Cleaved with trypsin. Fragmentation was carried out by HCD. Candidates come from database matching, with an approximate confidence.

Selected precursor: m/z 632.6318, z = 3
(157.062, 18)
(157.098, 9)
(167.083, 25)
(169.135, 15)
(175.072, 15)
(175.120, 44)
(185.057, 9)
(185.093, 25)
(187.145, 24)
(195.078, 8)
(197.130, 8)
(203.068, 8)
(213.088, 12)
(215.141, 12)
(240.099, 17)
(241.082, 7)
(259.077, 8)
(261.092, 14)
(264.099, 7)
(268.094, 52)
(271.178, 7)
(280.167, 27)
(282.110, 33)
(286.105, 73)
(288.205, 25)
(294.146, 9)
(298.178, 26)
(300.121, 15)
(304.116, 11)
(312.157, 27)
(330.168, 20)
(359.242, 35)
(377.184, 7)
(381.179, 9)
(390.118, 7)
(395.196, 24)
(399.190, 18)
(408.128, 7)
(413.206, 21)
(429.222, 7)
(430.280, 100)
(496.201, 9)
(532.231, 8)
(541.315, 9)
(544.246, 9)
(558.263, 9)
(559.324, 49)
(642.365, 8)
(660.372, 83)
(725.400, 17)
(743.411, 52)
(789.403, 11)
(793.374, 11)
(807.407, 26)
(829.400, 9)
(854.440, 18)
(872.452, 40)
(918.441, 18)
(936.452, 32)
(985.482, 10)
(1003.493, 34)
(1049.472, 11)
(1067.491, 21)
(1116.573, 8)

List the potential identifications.
1. DSTLDPSLMEM(ox)TEAALR, confident, 99%

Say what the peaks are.
430.280 y4; 660.372 y6; 286.105 b3-H2O; 743.411 y7-CH4SO; 559.324 y5; 175.120 y1; 872.452 y8-CH4SO; 359.242 y3; 1003.493 y9-CH4SO; 282.110 int. DPS-H2O; 936.452 y8; 280.167 y5^2; 312.157 int. TLD-H2O; 298.178 int. PSL; 807.407 y7; 167.083 int. PS-H2O; 288.205 y2; 185.093 int. PS; 187.145 int. TL-CO; 1067.491 y9; 413.206 int. LDPS; 330.168 int. TLD; 399.190 b4-H2O; 918.441 y8-H2O; 300.121 int. DPS; 175.072 a2; 261.092 int. ME; 215.141 int. TL; 213.088 int. DP; 789.403 y7-H2O; 304.116 b3; 541.315 y5-H2O; 157.098 int. PS-CO; 558.263 int. PSLME; 185.057 b2-H2O; 829.400 b8; 1116.573 y10-CH4SO; 642.365 y6-H2O; 197.130 int. TL-H2O; 203.068 b2; 532.231 b5; 429.222 int. PSLM; 408.128 int. MEM(ox); 271.178 y2-NH3; 390.118 int. MEM(ox)-H2O

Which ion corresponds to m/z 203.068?
At m/z 203.068: b2, corresponding to the first 2 residues (DS), charge 1+.

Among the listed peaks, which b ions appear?
b2, b3, b5 and b8.